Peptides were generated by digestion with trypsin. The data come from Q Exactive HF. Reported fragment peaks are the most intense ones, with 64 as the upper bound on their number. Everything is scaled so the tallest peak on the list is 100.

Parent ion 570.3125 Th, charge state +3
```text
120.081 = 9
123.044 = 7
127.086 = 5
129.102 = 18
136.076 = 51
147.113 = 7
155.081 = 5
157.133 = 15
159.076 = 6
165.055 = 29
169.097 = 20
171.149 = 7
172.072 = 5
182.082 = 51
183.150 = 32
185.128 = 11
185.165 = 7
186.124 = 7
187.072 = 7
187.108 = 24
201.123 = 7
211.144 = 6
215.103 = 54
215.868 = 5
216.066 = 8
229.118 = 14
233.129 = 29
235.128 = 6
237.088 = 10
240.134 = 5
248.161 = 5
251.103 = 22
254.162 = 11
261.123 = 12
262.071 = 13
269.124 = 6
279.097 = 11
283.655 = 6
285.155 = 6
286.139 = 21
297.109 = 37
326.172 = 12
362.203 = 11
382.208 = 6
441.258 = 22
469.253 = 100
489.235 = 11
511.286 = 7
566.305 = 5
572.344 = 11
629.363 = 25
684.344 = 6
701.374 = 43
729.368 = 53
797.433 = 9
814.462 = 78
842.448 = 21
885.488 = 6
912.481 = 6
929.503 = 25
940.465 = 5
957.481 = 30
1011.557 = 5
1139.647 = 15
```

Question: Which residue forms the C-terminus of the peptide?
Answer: K, that is, lysine.

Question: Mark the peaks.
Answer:
129.102	y1-H2O
147.113	y1
187.108	a2
215.103	b2
248.161	y2
286.139	b3
362.203	y3
572.344	y5
629.363	y6
912.481	y9-NH3
929.503	y9
1139.647	y11

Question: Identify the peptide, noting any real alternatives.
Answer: VDALGNPIDGKGPINTK (prob. 0.99)

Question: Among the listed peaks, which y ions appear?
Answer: y1, y2, y3, y5, y6, y9 and y11.

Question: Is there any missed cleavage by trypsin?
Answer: 1, C-terminal to K11.

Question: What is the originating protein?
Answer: ATP synthase subunit alpha (Aud_009183, A0A8E0V0K7, Aspergillus udagawae), residues 154 to 170 (not unique: other genes encoding it, 4).

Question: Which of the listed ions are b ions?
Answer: b2 and b3.